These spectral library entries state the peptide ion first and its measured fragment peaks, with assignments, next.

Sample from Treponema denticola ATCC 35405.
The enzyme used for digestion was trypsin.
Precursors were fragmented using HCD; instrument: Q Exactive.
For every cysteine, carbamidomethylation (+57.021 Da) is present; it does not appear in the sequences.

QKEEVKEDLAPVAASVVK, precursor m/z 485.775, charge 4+
m=120.081 h=31 "b2-H2O++"
m=127.087 h=11
m=128.107 h=9
m=129.102 h=100 "y1-H2O"
m=130.066 h=4
m=130.087 h=31 "y1-NH3"
m=131.082 h=14
m=136.076 h=85
m=141.102 h=4
m=143.081 h=8
m=143.118 h=4
m=147.113 h=43 "y1"
m=155.118 h=9
m=159.077 h=15
m=159.092 h=12
m=159.113 h=5
m=169.134 h=33
m=170.060 h=11
m=171.113 h=4
m=173.129 h=9 "y3++"
m=175.119 h=14
m=183.113 h=4
m=183.150 h=9
m=187.109 h=5
m=195.113 h=3
m=197.129 h=14
m=201.124 h=42
m=212.103 h=14 "internal-AAS-H2O"
m=213.124 h=8
m=217.137 h=5
m=222.124 h=9
m=223.109 h=12
m=229.119 h=13
m=230.114 h=14 "internal-AAS"
m=239.150 h=19 "b2-H2O"
m=240.134 h=44 "b2-NH3"
m=244.167 h=4
m=245.078 h=8
m=246.182 h=20 "y2"
m=249.161 h=5
m=255.147 h=4
m=258.145 h=12 "internal-ASV"
m=260.198 h=12
m=268.165 h=4 "internal-APV"
m=272.172 h=4
m=289.134 h=5
m=294.146 h=4
m=301.189 h=4
m=304.130 h=4
m=311.173 h=25
m=311.204 h=4
m=329.185 h=15 "internal-VAAS"
m=339.203 h=15 "internal-APVA"
m=345.250 h=4 "y3"
m=351.168 h=9
m=357.214 h=5 "internal-EVK"
m=369.178 h=4 "b3-NH3"
m=385.741 h=16 "y8++"
m=386.210 h=4
m=389.150 h=10
m=400.261 h=5
m=410.242 h=4
m=420.229 h=11
m=428.251 h=5
m=432.283 h=16 "y4"
m=468.260 h=10
m=493.755 h=4
m=498.227 h=5
m=503.319 h=18 "y5"
m=520.260 h=5
m=523.764 h=18
m=527.288 h=5
m=527.780 h=9
m=529.301 h=4
m=535.257 h=12
m=536.256 h=17
m=541.778 h=11 "b9-NH3++"
m=554.290 h=9
m=557.293 h=14
m=562.804 h=8
m=563.298 h=11
m=568.300 h=4
m=569.291 h=5
m=574.279 h=5
m=574.358 h=51 "y6"
m=576.799 h=14 "b10-H2O++"
m=580.308 h=9
m=596.308 h=9 "b5-H2O"
m=597.292 h=15 "b5-NH3"
m=614.317 h=4 "b5"
m=628.836 h=11
m=648.341 h=13
m=649.343 h=23
m=673.428 h=10 "y7"
m=687.368 h=4
m=770.481 h=10 "y8"
m=812.404 h=13
m=899.442 h=8
m=969.472 h=8
m=986.501 h=5
Confidence in the match: almost certain, 99%

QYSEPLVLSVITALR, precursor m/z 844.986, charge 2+
m=120.081 h=11
m=128.107 h=2
m=129.066 h=2
m=129.102 h=9
m=130.086 h=2
m=131.310 h=5
m=136.076 h=19 "imm(Y)"
m=147.113 h=3
m=157.134 h=2
m=158.093 h=3 "y1-NH3"
m=159.092 h=3
m=171.077 h=2
m=175.119 h=21 "y1"
m=183.115 h=2 "internal-LS-H2O"
m=183.149 h=20 "internal-PL-CO"
m=185.165 h=3 "internal-LV-CO"
m=197.129 h=2 "internal-IT-H2O"
m=199.072 h=15 "internal-SE-H2O"
m=199.181 h=4
m=201.124 h=3 "internal-LS"
m=202.086 h=7
m=211.144 h=21 "internal-PL"
m=213.160 h=2 "internal-LV"
m=215.139 h=3 "internal-IT"
m=217.082 h=9 "internal-SE"
m=219.113 h=6
m=225.196 h=7
m=227.103 h=3 "internal-EP"
m=227.175 h=2
m=229.118 h=3
m=231.114 h=6
m=242.150 h=2
m=246.124 h=28
m=247.108 h=32
m=251.102 h=2 "internal-YS"
m=253.191 h=7
m=256.093 h=2
m=258.110 h=2
m=264.135 h=33 "a2"
m=271.177 h=3 "y2-NH3"
m=274.119 h=19 "b2-H2O"
m=275.102 h=12 "b2-NH3"
m=282.182 h=3 "internal-VLS-H2O"
m=282.218 h=2
m=288.203 h=3 "y2"
m=292.130 h=14 "b2"
m=294.181 h=2
m=296.124 h=2 "internal-SEP-H2O"
m=300.192 h=2 "internal-VLS"
m=310.213 h=15 "internal-PLV"
m=314.134 h=7 "internal-SEP"
m=334.139 h=2
m=343.138 h=3
m=344.123 h=5
m=359.202 h=2
m=359.241 h=3 "y3"
m=361.151 h=14 "b3-H2O"
m=362.134 h=13 "b3-NH3"
m=379.162 h=9 "b3"
m=393.251 h=2
m=423.297 h=5 "internal-PLVL"
m=443.266 h=2 "y4-NH3"
m=444.190 h=2
m=454.270 h=3
m=460.289 h=7 "y4"
m=462.198 h=5
m=472.183 h=7
m=473.167 h=8
m=478.306 h=3
m=490.194 h=14 "b4-H2O"
m=491.180 h=4 "b4-NH3"
m=492.318 h=2
m=508.204 h=2 "b4"
m=510.327 h=3 "internal-PLVLS"
m=570.222 h=4
m=573.372 h=9 "y5"
m=588.231 h=4 "b5-NH3"
m=591.387 h=4 "y11++"
m=609.400 h=2 "internal-PLVLSV"
m=672.441 h=7 "y6"
m=700.331 h=3 "b6-H2O"
m=759.473 h=29 "y7"
m=799.395 h=2 "b7-H2O"
m=835.977 h=5 "prec-H2O++"
m=854.550 h=2 "y8-H2O"
m=872.557 h=46 "y8"
m=971.626 h=28 "y9"
m=995.503 h=2
m=1045.557 h=2
m=1084.713 h=11 "y10"
m=1137.749 h=2
m=1163.756 h=3 "y11-H2O"
m=1164.741 h=2 "y11-NH3"
m=1181.764 h=100 "y11"
m=1292.800 h=2 "y12-H2O"
m=1310.807 h=10 "y12"
m=1323.667 h=2
m=1379.830 h=3 "y13-H2O"
m=1397.839 h=33 "y13"
m=1560.909 h=2 "y14"
Confidence in the match: almost certain, 99%